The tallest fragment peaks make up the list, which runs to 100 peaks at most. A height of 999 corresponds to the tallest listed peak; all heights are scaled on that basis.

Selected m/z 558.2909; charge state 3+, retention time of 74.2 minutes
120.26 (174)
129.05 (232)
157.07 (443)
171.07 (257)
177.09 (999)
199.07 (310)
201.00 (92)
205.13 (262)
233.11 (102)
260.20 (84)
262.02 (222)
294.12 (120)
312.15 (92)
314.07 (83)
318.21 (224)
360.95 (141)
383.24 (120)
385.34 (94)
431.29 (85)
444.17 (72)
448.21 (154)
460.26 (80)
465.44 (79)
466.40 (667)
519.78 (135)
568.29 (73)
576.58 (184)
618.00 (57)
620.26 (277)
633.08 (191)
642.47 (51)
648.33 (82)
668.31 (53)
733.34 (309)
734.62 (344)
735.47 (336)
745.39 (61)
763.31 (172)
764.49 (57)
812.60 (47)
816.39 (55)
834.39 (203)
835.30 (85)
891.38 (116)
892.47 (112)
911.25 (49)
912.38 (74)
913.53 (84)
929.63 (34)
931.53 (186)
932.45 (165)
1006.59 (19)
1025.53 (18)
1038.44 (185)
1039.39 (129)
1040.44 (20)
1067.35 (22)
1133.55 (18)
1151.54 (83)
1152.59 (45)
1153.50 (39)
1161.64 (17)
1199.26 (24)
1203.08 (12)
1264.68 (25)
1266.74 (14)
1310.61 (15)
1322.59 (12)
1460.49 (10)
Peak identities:
m/z 448.21: y4
m/z 648.33: y6 +AE
m/z 763.31: y7 +D
m/z 891.38: y8 +K
m/z 1038.44: y9 +F
m/z 519.78: y9^2
m/z 1151.54: y10 +L
m/z 576.58: y10^2
m/z 1264.68: y11 +I
m/z 633.08: y11^2
m/z 734.62: y13^2 +GF
m/z 205.13: b2 +GF
m/z 318.21: b6^2
m/z 1025.53: b9 +FKD
m/z 129.05: y1-H2O
m/z 177.09: a2
m/z 262.02: b3 or y2
m/z 764.49: y7 iso1
m/z 1039.39: y9 iso1
m/z 1152.59: y10 iso1
Likeliest peptide: GFGFILFKDAESVDK - firm
Modifications: none | Molecular formula: C79H117N17O23 | Error: +0.0 ppm | Intensity explained: 41% | Bond coverage: 8 of 14 | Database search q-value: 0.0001 | Measured neutral mass: 1671.851 Da

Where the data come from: Sample species: Xenopus laevis. The sample: material: egg extract; extract: biotinylated H3.3 N-terminal tail peptide pull-down, streptavidin beads. Proteins were cut into peptides with trypsin. Spectra were acquired by HCD fragmentation; the instrument was Orbitrap Fusion. The fragment scans are low resolution (about ±0.5 m/z).